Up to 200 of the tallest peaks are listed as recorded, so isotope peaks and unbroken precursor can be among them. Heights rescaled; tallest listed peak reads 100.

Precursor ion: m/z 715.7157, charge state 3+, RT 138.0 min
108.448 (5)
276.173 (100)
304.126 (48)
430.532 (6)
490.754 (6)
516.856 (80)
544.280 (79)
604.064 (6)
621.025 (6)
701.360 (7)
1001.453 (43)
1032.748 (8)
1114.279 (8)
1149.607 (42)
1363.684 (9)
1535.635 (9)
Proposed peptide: KFSLDELAGPGAEGPSNLKSK, tentative
Measured neutral mass: 2144.125 Da
Ions assigned: 544.280 y11++ | 276.173 b2

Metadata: The analysed material came from Homo sapiens. Experimental condition: material: esophageal biopsy. Cleaved with trypsin. Data acquired on timsTOF Pro 2.